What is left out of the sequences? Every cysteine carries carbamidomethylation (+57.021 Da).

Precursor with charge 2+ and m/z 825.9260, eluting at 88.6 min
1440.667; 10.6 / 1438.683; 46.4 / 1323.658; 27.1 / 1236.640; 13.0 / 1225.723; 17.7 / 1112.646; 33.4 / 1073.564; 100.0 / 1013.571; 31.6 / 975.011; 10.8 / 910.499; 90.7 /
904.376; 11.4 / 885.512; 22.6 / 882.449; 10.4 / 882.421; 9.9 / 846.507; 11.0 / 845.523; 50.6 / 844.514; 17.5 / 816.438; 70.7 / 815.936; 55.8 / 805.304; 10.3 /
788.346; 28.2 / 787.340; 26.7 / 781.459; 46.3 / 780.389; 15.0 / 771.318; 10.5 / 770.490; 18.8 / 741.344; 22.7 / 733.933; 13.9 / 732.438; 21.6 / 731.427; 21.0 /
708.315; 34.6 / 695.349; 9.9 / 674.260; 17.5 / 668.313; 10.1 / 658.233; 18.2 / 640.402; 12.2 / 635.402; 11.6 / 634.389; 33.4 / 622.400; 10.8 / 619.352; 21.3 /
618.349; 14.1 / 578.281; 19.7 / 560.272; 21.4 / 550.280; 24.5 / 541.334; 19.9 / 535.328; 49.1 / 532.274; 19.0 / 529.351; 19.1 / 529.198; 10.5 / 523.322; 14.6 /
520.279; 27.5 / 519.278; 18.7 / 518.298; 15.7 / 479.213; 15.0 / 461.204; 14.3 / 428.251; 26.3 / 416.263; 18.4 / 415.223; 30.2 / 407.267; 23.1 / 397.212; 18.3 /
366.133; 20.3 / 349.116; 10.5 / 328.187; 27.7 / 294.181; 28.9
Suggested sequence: LVDSYYEFVQIFK (probable, 90%) / LVDSYYEFVQLFK (unlikely, 10%)
Chemical formula: C81H115N15O22
Precursor mass error: +2.0 ppm
Share of listed intensity explained: 39%
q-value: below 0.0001
Marked peaks, taking the likeliest candidate:
294.18	y2
407.27	y3
535.33	y4
634.39	y5
781.46	y6
910.50	y7
1073.56	y8
1236.64	y9
1323.66	y10
1438.68	y11
328.19	b3
415.22	b4
578.28	b5
741.34	b6
518.30	y4-NH3
397.21	b4-H2O
560.27	b5-H2O

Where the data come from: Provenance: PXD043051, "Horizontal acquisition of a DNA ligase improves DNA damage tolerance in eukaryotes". Sample source (organism): Adineta vaga. Recorded for this sample: material: whole animal soluble protein extract. Digestion protease: trypsin. The measurements were made on timsTOF Pro.